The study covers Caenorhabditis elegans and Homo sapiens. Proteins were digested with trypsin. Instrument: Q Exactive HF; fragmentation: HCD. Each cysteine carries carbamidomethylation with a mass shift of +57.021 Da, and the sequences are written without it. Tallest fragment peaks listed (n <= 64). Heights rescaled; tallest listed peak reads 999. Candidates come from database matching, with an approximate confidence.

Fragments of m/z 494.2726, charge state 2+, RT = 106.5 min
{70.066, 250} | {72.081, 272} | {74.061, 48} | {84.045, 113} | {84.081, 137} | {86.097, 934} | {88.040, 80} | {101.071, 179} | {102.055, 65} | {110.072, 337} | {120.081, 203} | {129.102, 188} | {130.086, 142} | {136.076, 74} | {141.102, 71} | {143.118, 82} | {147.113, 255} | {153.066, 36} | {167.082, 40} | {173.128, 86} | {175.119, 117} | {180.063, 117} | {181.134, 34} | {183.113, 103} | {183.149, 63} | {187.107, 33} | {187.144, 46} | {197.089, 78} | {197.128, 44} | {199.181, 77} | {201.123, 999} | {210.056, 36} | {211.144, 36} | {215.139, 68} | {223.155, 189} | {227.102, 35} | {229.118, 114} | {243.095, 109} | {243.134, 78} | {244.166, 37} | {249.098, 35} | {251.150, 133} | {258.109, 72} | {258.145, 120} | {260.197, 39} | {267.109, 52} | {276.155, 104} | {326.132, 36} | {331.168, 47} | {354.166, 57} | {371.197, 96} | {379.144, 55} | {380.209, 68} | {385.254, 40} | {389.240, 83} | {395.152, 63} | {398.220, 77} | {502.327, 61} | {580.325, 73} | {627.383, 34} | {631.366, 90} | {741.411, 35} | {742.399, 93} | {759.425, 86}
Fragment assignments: y1+ 147.113 | y2+ 276.155 | y3+ 389.240 | y4+ 502.327 | y5+ 631.366 | y6+ 759.425 | b2+ 229.118 | y1-H2O+ 129.102 | y1-NH3+ 130.086 | y2-H2O+ 258.145 | y6-H2O+ 741.411 | y6-NH3+ 742.399 | a1+ 88.040 | a2+ 201.123 | int EL-CO 215.139 | int EL 243.134 | int QE 258.109 | Imm-E-H2O 84.045 | Imm-K-NH3 84.081 | Imm-L/I 86.097 | Imm-Q 101.071 | Imm-E 102.055
Putative IDs: {"DLQELLEK": "high, 99%"}
Calculated monoisotopic mass: 986.5284 Da
Precursor error: +2.2 ppm
Backbone bonds with an ion: 6 of 7
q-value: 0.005
Protein: Fcf2 pre-rRNA processing C-terminal domain-containing protein (CELE_Y49F6B.2, Q9N4U1)
Protein positions: 82-89
Species: Caenorhabditis elegans
Neutral mass: 986.531 Da